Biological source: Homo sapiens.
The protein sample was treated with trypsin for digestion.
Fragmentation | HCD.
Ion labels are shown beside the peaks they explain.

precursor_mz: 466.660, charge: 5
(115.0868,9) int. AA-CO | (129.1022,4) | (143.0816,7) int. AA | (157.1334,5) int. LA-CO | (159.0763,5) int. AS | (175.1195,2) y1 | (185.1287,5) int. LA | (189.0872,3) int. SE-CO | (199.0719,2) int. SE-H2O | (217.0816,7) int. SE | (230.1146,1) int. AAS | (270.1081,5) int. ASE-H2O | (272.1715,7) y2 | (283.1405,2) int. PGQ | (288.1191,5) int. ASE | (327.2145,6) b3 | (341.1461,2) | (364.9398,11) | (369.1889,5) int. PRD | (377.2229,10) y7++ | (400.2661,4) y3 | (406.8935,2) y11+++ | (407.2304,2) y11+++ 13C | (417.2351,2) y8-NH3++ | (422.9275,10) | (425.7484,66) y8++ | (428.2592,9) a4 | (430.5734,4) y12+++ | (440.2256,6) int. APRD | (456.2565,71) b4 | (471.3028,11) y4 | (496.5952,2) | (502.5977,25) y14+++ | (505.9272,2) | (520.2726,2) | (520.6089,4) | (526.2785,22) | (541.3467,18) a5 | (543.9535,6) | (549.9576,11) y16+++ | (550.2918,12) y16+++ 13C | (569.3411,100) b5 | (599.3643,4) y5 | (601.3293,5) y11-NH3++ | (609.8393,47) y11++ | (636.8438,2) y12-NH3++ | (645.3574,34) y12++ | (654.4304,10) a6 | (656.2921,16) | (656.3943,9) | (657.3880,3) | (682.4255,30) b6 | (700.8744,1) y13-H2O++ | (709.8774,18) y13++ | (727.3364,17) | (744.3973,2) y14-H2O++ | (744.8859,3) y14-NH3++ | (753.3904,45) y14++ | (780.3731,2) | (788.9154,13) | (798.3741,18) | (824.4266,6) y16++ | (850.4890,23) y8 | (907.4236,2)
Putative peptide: RGLELLAASEAPRDPPGQAKPR (99%)
Modifications: none; Calculated monoisotopic mass: 2328.2662 Da; Matched intensity: 82%; Backbone bonds with an ion: 15 of 21; Residues whose order the peaks leave open: R1-L3, P12-D14, P16-G17